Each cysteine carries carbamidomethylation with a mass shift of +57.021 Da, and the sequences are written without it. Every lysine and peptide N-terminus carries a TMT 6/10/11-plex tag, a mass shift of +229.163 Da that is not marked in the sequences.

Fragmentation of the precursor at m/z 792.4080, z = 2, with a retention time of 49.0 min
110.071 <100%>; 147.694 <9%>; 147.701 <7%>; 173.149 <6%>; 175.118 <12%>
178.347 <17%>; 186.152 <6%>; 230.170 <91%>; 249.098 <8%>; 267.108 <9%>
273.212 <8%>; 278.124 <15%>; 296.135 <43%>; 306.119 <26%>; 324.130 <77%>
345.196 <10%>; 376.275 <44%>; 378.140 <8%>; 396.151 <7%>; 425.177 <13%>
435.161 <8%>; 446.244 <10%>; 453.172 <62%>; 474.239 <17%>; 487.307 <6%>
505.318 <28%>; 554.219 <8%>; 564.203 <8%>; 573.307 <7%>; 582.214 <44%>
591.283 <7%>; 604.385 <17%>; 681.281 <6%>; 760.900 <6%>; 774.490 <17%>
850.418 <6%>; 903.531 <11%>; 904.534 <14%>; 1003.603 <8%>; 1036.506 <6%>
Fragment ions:
376.275 y(1)
505.318 y(2)
345.196 b(1)
474.239 b(2)
573.307 b(3)
487.307 y(2)-H2O
446.244 a(2)
230.170 intact tag
Likeliest peptide: DEVFEETEK [0.90]
Mods: only the fixed ones; Formula: C64[13C]8H112N12[15N]2O25; Calculated mass: 1582.8132 Da; Mass error: -7.4 ppm; Matched intensity: 26%; Backbone bonds with an ion: 5 of 8; Order not shown by the fragments: F4-T7

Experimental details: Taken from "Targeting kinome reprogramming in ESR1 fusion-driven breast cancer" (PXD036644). Species in the dataset: Homo sapiens and Mus musculus. Conditions of this sample: material: patient-derived xenograft tumor; clinical group: ER-positive breast cancer; fraction: 04. Enzymatic digestion was performed using trypsin. The fragmentation method was HCD, and the measurements were made on LTQ Orbitrap.